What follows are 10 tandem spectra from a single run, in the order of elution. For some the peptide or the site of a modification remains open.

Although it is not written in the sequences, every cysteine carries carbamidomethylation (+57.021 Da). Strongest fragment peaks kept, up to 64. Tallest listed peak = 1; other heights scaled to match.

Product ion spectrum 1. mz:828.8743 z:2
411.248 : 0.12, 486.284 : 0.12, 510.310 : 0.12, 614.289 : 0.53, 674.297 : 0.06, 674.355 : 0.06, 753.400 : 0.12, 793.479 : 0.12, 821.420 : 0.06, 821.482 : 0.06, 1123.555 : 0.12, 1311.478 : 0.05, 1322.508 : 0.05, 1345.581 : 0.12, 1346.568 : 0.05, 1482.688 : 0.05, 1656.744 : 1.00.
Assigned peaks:
411.248  y3
510.310  y4
1345.581  b13
1656.744  parent
Possible peptides:
  ADSADDEEAKDVVHR, about even, 60%

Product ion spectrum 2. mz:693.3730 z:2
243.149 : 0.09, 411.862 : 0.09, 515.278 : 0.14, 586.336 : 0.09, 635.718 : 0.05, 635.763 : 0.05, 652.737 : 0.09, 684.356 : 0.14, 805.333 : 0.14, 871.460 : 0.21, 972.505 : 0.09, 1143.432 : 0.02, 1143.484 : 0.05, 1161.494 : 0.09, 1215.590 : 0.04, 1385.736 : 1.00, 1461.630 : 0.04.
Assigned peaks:
586.336  y5
871.460  y8
972.505  y9
515.278  b5
684.356  parent-H2O^2+
1385.736  parent
Possible peptides:
  EVGKTPTSPNLSR, highly likely, 90%
Chemical formula: C58H100N18O21
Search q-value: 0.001

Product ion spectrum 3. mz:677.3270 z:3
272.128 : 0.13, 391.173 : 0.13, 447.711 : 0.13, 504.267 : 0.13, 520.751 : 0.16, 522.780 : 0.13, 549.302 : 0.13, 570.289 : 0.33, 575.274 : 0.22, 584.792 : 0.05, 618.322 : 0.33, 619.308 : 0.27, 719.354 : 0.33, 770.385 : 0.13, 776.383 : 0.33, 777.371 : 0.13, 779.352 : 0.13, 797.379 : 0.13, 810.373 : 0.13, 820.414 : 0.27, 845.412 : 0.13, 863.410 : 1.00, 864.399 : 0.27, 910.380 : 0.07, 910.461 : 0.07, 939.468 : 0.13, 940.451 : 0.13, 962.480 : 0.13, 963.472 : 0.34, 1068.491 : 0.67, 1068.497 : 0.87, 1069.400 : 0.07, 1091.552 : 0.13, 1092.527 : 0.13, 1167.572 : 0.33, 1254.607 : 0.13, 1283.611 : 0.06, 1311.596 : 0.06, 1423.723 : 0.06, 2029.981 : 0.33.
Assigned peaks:
504.267  y4
719.354  y7
776.383  y8
863.410  y9
962.480  y10
797.379  b7
939.468  b9
1068.497  b10
1167.572  b11
1254.607  b12
1311.596  b13
820.414  b17^2+
845.412  y9-H2O
575.274  b11-H2O^2+
940.451  b19-NH3^2+
2029.981  parent
Possible peptides:
  TDKHSVEAAEVSGTGGIKED, highly likely, 90%
Chemical formula: C83H136N24O35
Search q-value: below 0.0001

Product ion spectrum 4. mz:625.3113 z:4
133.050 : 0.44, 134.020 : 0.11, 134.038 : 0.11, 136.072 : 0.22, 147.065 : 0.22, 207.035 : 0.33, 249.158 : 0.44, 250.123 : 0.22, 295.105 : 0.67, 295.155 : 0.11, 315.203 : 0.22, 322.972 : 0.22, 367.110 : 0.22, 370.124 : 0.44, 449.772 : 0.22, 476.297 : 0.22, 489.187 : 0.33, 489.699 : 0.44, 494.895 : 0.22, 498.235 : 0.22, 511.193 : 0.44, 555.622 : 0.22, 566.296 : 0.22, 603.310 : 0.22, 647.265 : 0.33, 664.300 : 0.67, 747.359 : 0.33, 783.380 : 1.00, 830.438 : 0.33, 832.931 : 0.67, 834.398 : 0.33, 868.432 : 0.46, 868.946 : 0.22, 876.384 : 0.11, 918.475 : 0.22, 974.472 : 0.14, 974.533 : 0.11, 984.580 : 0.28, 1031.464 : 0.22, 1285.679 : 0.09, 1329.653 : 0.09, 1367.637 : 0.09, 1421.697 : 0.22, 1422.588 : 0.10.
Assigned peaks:
566.296  y5
783.380  y14^2+
832.931  y15^2+
555.622  y15^3+
868.432  y16^2+
664.300  b6
834.398  b8
647.265  b6-NH3
249.158  a2
Possible peptides:
  YLSEGNVAVCDGNRGQLVQGHPK, about even, 60%

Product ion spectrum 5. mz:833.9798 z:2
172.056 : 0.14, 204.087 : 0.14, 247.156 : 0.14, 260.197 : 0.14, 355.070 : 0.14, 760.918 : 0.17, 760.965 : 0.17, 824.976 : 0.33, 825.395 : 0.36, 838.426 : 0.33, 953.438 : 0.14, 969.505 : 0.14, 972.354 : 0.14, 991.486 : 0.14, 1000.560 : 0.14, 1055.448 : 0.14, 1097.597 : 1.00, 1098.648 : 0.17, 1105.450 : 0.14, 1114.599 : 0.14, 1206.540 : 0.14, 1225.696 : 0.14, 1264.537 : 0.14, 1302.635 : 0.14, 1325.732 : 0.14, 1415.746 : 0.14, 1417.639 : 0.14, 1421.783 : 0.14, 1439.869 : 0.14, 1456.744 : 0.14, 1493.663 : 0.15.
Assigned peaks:
260.197  y2
1000.560  y8
1097.597  y9
1225.696  y10
760.918  b13^2+
1421.783  y12-H2O
824.976  parent-H2O^2+
Possible peptides:
  VKDVKPLFEHDVIK, highly likely, 90%
Chemical formula: C78H127N19O21
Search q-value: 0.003

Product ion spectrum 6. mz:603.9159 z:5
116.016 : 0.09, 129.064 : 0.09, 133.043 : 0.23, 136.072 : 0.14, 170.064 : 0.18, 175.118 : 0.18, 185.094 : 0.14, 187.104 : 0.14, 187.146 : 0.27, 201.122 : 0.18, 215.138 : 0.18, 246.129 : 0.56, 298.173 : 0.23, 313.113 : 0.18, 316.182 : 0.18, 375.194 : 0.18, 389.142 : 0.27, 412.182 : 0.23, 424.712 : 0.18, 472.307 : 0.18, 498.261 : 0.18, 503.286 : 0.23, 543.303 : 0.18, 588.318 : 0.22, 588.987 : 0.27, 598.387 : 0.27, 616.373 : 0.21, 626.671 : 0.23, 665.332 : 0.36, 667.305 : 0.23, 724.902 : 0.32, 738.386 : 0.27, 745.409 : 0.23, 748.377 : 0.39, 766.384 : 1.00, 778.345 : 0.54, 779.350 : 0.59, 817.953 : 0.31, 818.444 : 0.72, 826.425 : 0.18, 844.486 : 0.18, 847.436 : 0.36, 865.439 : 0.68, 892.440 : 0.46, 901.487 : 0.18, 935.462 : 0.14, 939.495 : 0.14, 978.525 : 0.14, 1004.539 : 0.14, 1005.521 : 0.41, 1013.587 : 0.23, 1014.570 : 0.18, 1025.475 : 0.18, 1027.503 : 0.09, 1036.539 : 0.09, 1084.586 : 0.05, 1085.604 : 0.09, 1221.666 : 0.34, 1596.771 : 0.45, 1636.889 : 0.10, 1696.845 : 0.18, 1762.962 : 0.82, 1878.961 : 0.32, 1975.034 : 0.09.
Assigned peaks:
175.118  y1
1013.587  y9
1221.666  y11
724.902  y13^2+
817.953  y15^2+
1762.962  y17
588.318  y17^3+
939.495  y18^2+
626.671  y18^3+
665.332  b6
766.384  b7
865.439  b8
1025.475  b9
826.425  y7-NH3
748.377  b7-H2O
847.436  b8-H2O
424.712  b8-NH3^2+
738.386  a7
133.043  Imm-C(cam)
Possible peptides:
  VSVHNQTVCLDGASVVQHALGKNEVTPR, highly likely, 90%
Chemical formula: C127H211N41O42S
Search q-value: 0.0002

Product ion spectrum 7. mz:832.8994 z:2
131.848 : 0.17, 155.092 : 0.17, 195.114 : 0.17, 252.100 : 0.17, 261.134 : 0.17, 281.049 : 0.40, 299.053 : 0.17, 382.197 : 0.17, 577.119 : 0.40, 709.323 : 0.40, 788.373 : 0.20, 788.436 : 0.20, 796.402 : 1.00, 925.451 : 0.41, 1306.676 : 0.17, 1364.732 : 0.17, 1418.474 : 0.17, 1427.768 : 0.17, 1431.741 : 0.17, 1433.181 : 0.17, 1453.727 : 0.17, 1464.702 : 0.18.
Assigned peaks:
796.402  y7
925.451  y8
1464.702  y13
Possible peptides:
  ISGGYYVEYVSSANR, about even, 60%

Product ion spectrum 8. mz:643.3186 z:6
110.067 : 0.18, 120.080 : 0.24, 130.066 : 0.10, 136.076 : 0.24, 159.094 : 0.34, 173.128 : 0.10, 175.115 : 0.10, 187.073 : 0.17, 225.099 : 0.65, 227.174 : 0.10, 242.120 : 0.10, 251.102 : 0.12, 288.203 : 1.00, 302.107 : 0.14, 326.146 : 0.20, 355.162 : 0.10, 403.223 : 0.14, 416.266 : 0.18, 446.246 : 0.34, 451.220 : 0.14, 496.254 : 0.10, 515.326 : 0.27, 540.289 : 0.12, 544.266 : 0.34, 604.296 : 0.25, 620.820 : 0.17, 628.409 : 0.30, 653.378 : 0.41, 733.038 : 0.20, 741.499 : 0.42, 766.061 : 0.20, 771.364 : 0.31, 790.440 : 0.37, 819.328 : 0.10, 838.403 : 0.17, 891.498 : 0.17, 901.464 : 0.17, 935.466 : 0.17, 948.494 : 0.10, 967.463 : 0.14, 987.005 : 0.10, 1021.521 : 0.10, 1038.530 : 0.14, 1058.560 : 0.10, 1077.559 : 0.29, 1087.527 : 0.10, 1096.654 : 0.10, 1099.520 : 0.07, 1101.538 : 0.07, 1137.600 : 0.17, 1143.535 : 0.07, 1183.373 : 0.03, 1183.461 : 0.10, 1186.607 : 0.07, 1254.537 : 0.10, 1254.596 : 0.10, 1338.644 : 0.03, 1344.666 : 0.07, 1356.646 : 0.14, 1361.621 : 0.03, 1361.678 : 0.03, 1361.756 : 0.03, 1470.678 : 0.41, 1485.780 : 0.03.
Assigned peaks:
288.203  y2
403.223  y3
540.289  y4
653.378  y5
790.440  y6
446.246  y7^2+
1077.559  y8
620.820  y9^2+
1470.678  y11
771.364  y12^2+
225.099  b2
326.146  b3
496.254  b5
838.403  b8
1038.530  b10
1361.678  b13
604.296  b17^3+
1338.644  y10-NH3
1344.666  b13-NH3
1099.520  b21-NH3^2+
187.073  int(AD)
120.080  Imm-F
136.076  Imm-Y
159.094  Imm-W
Possible peptides:
  SHTAVINDLSHSVPSQHLFGSVADDYWTHIHDLR, almost certain, 99%
Chemical formula: C171H252N50O53
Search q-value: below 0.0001

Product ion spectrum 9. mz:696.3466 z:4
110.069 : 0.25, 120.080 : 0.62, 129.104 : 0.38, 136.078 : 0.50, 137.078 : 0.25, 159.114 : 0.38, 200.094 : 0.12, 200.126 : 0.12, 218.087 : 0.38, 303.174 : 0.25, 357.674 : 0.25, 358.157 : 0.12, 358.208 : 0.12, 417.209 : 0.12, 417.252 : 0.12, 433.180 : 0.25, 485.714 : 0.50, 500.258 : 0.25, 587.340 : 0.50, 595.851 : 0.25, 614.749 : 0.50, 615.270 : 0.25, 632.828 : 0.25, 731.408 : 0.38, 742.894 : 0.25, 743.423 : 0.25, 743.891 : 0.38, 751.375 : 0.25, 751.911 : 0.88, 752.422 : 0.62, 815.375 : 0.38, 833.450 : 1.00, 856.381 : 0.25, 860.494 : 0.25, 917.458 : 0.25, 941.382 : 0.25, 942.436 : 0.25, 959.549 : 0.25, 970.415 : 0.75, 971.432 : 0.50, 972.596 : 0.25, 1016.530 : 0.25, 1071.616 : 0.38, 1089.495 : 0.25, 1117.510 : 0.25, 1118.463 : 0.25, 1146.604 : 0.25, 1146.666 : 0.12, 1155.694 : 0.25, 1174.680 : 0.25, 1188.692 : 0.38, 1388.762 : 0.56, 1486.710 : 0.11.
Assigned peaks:
303.174  y2
731.408  y6
972.596  y8
1388.762  y12
751.911  y13^2+
833.450  y14^2+
615.270  b5
856.381  b8
970.415  b9
485.714  b9^2+
1117.510  b10
742.894  y13-H2O^2+
1089.495  a10
110.069  Imm-H
120.080  Imm-F
136.078  Imm-Y
Possible peptides:
  GCLHFPSGNFYNSLSELKDTLVQR, highly likely, 90%
Chemical formula: C123H188N34O38S
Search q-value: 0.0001

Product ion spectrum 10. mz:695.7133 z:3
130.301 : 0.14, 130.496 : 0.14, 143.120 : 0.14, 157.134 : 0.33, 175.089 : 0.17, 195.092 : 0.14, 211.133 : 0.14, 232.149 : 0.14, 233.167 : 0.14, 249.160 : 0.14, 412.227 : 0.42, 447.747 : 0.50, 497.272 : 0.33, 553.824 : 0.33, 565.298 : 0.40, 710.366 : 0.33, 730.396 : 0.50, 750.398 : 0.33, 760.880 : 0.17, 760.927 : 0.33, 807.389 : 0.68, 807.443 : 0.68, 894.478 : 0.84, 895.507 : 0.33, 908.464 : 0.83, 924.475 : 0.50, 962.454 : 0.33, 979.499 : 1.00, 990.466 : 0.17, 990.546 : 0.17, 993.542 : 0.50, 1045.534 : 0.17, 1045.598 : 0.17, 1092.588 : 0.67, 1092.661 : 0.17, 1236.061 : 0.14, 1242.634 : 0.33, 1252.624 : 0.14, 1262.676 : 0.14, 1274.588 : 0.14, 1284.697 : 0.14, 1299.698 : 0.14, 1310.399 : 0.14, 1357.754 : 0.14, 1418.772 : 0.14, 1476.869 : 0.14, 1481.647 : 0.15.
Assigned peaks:
565.298  y5
750.398  y7
908.464  y9
979.499  y10
1092.588  y11
1262.676  y13
710.366  b7
412.227  b8^2+
894.478  b9
447.747  b9^2+
993.542  b10
497.272  b10^2+
553.824  b11^2+
760.927  b16^2+
962.454  y10-NH3
1357.754  y14-H2O
Possible peptides:
  GHFSPLALAVLATGNAGIYGR, highly likely, 90%
Chemical formula: C95H149N27O26
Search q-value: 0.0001

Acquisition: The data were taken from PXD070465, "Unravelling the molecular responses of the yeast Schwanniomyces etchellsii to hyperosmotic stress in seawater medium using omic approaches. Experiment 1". Schwanniomyces etchellsii was grown in freshwater-based (YPD) or seawater-based (SW-YPD) medium and sampled at different growth stages. Proteomes were compared to find molecular features behind its halotolerance. Sample details: organism: Schwanniomyces etchellsii; strain: CECT 11406; material: yeast cells. The proteins had been digested by trypsin. Data acquired on TripleTOF 6600+.